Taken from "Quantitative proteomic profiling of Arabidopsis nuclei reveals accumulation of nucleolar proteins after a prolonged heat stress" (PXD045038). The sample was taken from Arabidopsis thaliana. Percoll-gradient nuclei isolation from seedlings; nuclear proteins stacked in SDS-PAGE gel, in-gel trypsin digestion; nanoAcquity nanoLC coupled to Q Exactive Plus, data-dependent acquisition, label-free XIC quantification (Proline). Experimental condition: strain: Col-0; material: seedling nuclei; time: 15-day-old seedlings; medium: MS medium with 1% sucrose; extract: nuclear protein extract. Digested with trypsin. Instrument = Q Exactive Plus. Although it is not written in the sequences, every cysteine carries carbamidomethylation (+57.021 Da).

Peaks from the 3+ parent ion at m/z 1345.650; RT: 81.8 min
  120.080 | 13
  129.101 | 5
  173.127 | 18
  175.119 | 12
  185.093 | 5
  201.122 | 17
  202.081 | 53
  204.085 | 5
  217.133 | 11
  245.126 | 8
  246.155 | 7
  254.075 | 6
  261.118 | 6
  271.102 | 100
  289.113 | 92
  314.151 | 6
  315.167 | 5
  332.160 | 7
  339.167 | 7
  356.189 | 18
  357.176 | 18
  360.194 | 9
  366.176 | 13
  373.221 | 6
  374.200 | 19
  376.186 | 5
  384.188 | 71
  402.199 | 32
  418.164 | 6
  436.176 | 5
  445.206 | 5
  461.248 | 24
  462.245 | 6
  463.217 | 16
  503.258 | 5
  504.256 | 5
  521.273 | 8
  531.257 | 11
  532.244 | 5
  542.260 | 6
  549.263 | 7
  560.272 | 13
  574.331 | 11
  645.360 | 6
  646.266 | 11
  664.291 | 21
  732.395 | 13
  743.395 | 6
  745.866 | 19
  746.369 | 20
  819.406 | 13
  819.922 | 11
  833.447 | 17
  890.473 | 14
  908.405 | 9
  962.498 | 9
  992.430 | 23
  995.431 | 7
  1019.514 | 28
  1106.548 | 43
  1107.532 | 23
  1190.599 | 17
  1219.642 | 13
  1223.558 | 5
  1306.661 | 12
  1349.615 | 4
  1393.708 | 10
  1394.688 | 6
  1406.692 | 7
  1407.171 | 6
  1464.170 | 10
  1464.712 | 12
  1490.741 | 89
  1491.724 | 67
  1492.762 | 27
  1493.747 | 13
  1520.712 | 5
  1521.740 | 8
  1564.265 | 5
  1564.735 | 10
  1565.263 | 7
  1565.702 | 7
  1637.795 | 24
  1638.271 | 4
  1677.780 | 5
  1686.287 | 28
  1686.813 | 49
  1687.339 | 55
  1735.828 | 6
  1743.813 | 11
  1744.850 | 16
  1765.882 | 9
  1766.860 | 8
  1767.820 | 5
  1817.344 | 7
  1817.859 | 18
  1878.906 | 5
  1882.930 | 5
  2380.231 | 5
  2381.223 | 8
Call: SNSIFDPFSLDVW[Dioxidation]DPFKELQFPSSLSGETSAITNAR
Certainty: strong, 85%
Runners-up: none in contention
From protein: 17.8 kDa class I heat shock protein (HSP17.8, Q9LNW0)
Protein's organism: Arabidopsis thaliana
Observed mass: 4033.928 Da
Stretches of unproven order: S1-N2, P7-F8, L10-D11, V12-D14, P15-L19
Fragment ions:
120.080 immonium F
173.127 int. SI-CO
175.119 y1
185.093 int. PS
201.122 int. SI
202.081 b2
217.133 int. PF-CO
245.126 int. PF
246.155 y2
261.118 a3
271.102 b3-H2O
289.113 b3
314.151 int. PFS-H2O
315.167 int. NSI
332.160 int. PFS
360.194 y3
373.221 int. PFK
374.200 a4
376.186 int. IFD
384.188 b4-H2O
402.199 b4
461.248 y4
463.217 int. SIFD
521.273 a5
531.257 b5-H2O
532.244 b5-NH3
549.263 b5
560.272 int. PFSLD
574.331 y5
645.360 y6
664.291 b6
732.395 y7
745.866 y15^2
746.369 y15^2+i
819.406 y16^2
833.447 y8
908.405 b8
962.498 y9
995.431 b9
1019.514 y10
1106.548 y11
1190.599 y22^2
1219.642 y12
1223.558 b11
1306.661 y13
1393.708 y14
1406.692 y25^2
1490.741 y15
1564.265 y28^2
1637.795 y16
1677.780 y30-NH3^2
1686.813 b30-H2O^2
1743.813 y31^2
1765.882 y17
1817.344 y32^2
1817.859 y32^2+i
2380.231 y22
2381.223 y22+i